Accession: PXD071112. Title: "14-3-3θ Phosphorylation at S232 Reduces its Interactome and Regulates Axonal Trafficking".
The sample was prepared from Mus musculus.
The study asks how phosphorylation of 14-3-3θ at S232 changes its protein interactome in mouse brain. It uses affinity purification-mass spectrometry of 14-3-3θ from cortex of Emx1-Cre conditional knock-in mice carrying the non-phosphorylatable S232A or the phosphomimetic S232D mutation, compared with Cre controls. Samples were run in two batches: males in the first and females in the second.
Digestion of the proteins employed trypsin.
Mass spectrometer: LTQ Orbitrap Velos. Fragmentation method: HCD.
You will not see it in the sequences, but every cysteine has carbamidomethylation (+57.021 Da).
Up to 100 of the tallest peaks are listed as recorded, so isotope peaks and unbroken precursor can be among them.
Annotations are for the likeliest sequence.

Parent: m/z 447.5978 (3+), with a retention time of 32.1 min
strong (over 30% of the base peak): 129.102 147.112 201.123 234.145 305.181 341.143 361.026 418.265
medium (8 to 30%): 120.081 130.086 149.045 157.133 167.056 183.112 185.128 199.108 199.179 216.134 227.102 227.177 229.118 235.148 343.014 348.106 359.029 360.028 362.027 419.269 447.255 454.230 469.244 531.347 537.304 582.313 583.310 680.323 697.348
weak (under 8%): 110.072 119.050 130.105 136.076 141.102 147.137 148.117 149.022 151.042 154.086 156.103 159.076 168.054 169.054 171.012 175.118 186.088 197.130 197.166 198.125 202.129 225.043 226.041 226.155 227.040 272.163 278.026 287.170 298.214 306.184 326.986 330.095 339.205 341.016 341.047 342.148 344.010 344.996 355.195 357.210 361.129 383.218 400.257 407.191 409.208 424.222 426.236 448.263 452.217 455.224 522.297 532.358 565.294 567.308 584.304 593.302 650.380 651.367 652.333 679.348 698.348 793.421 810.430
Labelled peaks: 147.112: y1+, 234.145: y2+, 305.181: y3+, 418.265: y4+, 531.347: y5+, 229.118: b2+, 357.210: b3+, 583.310: b5+, 697.348: b6+, 810.430: b7+, 129.102: y1-H2O+, 130.086: y1-NH3+, 216.134: y2-H2O+, 287.170: y3-H2O+, 400.257: y4-H2O+, 339.205: b3-H2O+, 565.294: b5-H2O+, 679.348: b6-H2O+, 680.323: b6-NH3+, 793.421: b7-NH3+, 201.123: a2+, 298.214: int. LLA, 341.143: int. PEN, 355.195: int. KPE, 454.230: int. PENL, 567.308: int. PENLL, 130.105: y1-H2O+ isotope, 148.117: y1+ isotope, 235.148: y2+ isotope, 306.184: y3+ isotope, 342.148: int. PEN isotope, 419.269: y4+ isotope, 698.348: b6+ isotope
Possible identities: {"DLKPENLLLASK": "99%"}
Modified residues: none
Elemental formula: C60H105N15O19
Monoisotopic mass: 1339.7711 Da
Share of listed intensity explained: 52%
Bond coverage: 9 of 11
Stretches of unproven order: D1-L2, P4-E5